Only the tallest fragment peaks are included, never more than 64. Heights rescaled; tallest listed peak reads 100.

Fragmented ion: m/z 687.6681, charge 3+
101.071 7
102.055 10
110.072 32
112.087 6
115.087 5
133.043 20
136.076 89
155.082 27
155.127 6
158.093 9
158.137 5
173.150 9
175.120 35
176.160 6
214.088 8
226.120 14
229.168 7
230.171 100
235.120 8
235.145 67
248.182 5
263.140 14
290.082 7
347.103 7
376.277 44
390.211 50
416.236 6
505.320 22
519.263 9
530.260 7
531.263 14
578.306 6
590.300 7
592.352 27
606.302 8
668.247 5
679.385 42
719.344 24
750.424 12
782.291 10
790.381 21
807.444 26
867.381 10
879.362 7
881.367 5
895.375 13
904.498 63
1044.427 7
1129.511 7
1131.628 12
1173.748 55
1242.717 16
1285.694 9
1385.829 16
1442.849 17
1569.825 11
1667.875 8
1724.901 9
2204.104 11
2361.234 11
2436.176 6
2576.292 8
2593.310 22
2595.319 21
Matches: {"YVC(cam)EGPSHGGLPGASSEK(tmt)": "99%"}
Chemical formula: C85[13C]4H138N23[15N]O30S; Calculated mass: 2059.9836 Da; Error: -0.5 ppm; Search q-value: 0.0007; Source protein: Nuclear factor NF-kappa-B p105 subunit (NFKB1, P19838); Protein positions: 59-76; Observed mass: 2059.982 Da; Order taken from the database: Y1-V2, C3-H8
Annotation: y1+ +K(tmt) = 376.277; y2+ +E = 505.320; y3+ +S = 592.352; y4+ +S = 679.385; y5+ +A = 750.424; y6+ +G = 807.444; y7+ +P = 904.498; y10+ +GGL = 1131.628; b2+ +YV = 263.140; b10+ = 1044.427; a2+ = 235.145; int. PGA = 226.120; int. C(cam)EG = 347.103; imm(E) = 102.055; imm(H) = 110.072; imm(C(cam)) = 133.043; imm(Y) = 136.076; intact tag = 230.171

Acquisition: The sample derives from Homo sapiens. Experimental condition: strain: iPSC line with NKX2-1 GFP and SFTPC tdTomato reporters; material: iPSC-derived alveolar epithelial type 2 cells; genotype: doxycycline-inducible KRAS G12D in AAVS1; extract: whole proteome; tmt mix: doxycycline vs vehicle. The digest was prepared with trypsin. Recorded on Q Exactive HF-X. Multiply charged fragments may be listed at their singly charged m/z, since the data were charge-deconvoluted.